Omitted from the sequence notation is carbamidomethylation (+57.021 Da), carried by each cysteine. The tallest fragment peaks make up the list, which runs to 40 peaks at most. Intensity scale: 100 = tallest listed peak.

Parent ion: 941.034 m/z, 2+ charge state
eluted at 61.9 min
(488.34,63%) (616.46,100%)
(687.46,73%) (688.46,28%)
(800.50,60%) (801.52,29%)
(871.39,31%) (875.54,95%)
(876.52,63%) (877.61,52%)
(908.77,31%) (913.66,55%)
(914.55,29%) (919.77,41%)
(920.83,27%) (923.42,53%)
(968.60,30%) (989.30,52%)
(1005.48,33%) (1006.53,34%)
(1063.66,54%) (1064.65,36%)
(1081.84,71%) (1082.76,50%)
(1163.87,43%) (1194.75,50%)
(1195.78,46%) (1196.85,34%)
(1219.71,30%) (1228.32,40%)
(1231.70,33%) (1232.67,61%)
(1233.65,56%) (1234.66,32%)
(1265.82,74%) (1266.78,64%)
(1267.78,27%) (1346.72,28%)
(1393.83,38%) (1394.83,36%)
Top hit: QGALIAMALVLIAQPESR
Assignment confidence: good
Chemical formula: C83H145N23O24S
Taxon: Chlamydomonas reinhardtii
Precursor neutral mass: 1880.053 Da
Assigned peaks:
y4 488.34
y5 616.46
y6 687.46
y7 800.50
y8 913.66
b10 968.60
b11 1081.84
b12 1194.75
b13 1265.82
b14 1393.83
y6 isotope 688.46
y7 isotope 801.52
y8 isotope 914.55
b11 isotope 1082.76
b12 isotope 1195.78
b13 isotope 1266.78
b14 isotope 1394.83

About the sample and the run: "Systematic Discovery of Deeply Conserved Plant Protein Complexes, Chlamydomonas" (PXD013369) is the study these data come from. The sample originates from Chlamydomonas reinhardtii. Proteins were subjected to digestion with trypsin. The data were collected using CID fragmentation. The fragment scans are low resolution (about ±0.5 m/z).